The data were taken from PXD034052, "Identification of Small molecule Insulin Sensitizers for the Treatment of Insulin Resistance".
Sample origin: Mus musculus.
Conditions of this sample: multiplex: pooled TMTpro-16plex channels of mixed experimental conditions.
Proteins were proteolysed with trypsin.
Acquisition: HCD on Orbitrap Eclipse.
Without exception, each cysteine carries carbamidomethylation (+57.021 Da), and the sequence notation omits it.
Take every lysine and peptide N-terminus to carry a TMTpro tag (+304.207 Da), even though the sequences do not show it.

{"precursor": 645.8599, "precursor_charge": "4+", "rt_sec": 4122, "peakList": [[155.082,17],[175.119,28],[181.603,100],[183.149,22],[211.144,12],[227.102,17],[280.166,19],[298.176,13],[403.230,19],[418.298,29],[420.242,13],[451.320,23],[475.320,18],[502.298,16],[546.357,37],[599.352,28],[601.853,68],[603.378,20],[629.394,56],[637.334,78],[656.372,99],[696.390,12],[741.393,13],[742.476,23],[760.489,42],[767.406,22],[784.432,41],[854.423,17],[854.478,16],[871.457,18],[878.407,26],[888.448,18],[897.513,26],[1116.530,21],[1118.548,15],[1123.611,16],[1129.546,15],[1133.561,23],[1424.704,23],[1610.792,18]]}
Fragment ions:
175.119 → y1
403.230 → y3
502.298 → y4
599.352 → y5
656.372 → y6
784.432 → y7
897.513 → y8
1123.611 → y10
1424.704 → y13
1610.792 → y15
418.298 → b1
475.320 → b2
546.357 → b3
760.489 → b5
767.406 → y7-NH3
629.394 → b4-H2O
742.476 → b5-H2O
155.082 → int GP
183.149 → int IP-CO
211.144 → int IP
227.102 → int PE
280.166 → int PLS-H2O
298.176 → int PLS
What it could be:
1. LGATIPLSVDEGPELQGPVIDR [0.99]
Mods: only the fixed ones; Chemical formula: C108[13C]7H191N27[15N]2O37; Calculated mass: 2579.4131 Da; Share of listed intensity explained: 56%; Source protein: DNA-directed RNA polymerase I subunit RPA12 (Polr1h, Q791N7); Protein positions: 61-82; Order not shown by the fragments: T4-I5, P6-L7, S8-V9, D10-G12, P13-E14, I20-D21